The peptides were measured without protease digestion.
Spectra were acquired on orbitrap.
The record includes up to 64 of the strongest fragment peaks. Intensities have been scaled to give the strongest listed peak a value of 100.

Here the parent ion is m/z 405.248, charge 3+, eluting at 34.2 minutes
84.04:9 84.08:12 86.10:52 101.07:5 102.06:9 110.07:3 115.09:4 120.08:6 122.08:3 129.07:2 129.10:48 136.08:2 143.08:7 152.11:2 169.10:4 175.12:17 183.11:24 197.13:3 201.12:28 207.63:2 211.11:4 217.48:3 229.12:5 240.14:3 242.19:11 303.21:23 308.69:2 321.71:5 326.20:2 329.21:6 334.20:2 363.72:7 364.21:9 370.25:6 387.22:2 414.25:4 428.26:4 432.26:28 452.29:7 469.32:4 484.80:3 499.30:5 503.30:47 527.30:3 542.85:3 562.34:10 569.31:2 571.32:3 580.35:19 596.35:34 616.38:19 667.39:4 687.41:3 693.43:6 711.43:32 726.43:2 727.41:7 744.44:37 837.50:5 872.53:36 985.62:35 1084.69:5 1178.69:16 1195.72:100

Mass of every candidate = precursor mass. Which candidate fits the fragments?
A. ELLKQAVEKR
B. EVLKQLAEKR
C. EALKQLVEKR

Option B.

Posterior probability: 99%
Fragment matches: 84.04 is E-H2O immonium | 84.08 is K-NH3 immonium | 86.10 is L/I immonium | 101.07 is Q immonium | 102.06 is a1 | 152.11 is y2++ | 175.12 is y1 | 201.12 is a2 | 207.63 is y3-H2O++ | 211.11 is b2-H2O | 229.12 is b2 | 242.19 is int(LK) | 303.21 is y2 | 308.69 is y5++ | 329.21 is y8+++ | 363.72 is y6-H2O++ | 364.21 is y6-NH3++ | 370.25 is int(LKQ) | 414.25 is y3-H2O | 428.26 is y7-NH3++ | 432.26 is y3 | 452.29 is b4-H2O | 469.32 is int(VLKQ) | 484.80 is y8-NH3++ | 503.30 is y4 | 542.85 is y9++ | 580.35 is b5-H2O | 616.38 is y5 | 693.43 is b6-H2O | 726.43 is y6-H2O | 727.41 is y6-NH3 | 744.44 is y6 | 872.53 is y7 | 985.62 is y8 | 1084.69 is y9